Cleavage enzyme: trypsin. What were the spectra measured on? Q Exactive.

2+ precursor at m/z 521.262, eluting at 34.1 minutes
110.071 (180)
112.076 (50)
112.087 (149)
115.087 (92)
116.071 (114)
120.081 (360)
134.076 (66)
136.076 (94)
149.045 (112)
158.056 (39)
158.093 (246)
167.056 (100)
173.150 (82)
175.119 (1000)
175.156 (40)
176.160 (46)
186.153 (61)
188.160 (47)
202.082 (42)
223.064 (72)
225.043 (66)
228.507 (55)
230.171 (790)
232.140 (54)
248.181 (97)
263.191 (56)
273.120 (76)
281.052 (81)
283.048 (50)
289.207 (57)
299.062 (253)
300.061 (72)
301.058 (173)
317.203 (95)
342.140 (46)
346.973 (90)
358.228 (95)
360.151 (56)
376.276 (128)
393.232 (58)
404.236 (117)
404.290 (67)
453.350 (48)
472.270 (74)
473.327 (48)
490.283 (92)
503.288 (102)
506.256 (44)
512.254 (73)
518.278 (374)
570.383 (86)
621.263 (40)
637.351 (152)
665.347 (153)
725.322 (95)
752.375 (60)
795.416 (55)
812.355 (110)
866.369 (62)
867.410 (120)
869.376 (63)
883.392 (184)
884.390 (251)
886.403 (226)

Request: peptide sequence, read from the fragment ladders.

The precursor is at m/z 521.262, its charge is 2+, and its neutral mass is 1040.509 Da.

The b series goes from the N-terminus, and its starting value is a proton (1.007):
b1 317.203: +316.196 = S with the terminal +229.16
b2 404.236: +87.033 = S
b3 518.278: +114.042 = N
b4 665.347: +147.069 = F
b5 752.375: +87.028 = S
b6 867.410: +115.035 = D
Last b ion to whole peptide (MH+, less water): 156.10 = R

The peptide that matches is (tmt)-SSNFSDR, with a calculated mass of 1040.509 Da.

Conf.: 0.95
Fragment assignments: y1 = 175.119, y6 = 725.322, b1 = 317.203, b2 = 404.236, b3 = 518.278, b4 = 665.347, b5 = 752.375, b6 = 867.410, y1-NH3 = 158.093, y2-NH3 = 273.120, y3-NH3 = 360.151, y5-NH3 = 621.263, a1 = 289.207, a3 = 490.283, a4 = 637.351, precursor-H2O^2 = 512.254, imm. R-NH3 = 112.087, imm. F = 120.081, tag ion = 230.171